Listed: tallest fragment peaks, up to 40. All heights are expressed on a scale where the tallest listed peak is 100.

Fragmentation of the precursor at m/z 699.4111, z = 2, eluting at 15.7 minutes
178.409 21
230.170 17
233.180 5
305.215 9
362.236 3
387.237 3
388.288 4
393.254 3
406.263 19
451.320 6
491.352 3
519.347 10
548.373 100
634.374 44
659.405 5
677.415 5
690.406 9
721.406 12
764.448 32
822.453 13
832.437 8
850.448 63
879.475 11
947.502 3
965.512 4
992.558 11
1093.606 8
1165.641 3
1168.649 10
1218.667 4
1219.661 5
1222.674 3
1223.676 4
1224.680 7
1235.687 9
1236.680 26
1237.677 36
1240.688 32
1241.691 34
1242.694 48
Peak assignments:
mz,ion
451.320,y1 +K[TMTpro]
548.373,y2 +P
677.415,y3 +E
764.448,y4 +S
879.475,y5 +D
992.558,y6 +L
406.263,b1 +[TMTpro]-T
519.347,b2 +L
634.374,b3 +D
721.406,b4 +S
850.448,b5 +E
947.502,b6 +P
659.405,y3-H2O
832.437,b5-H2O
491.352,a2
822.453,a5
690.406,precursor-H2O^2
305.215,tag ion
Proposed peptides: {"[TMTpro]-TLDSEPK[TMTpro]": 0.99}
PTMs: a TMTpro tag on the N-terminus and a TMTpro tag on K7 | Precursor mass error: +1.3 ppm | Bonds covered: 6 of 6 | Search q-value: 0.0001 | Organism: Homo sapiens | Observed mass: 1396.808 Da | Stretches of unproven order: none

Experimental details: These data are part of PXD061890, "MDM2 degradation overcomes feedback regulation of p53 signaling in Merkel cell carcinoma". The sample was prepared from Homo sapiens. The digestion used trypsin. Fragmentation: HCD; instrument: Orbitrap Fusion Lumos.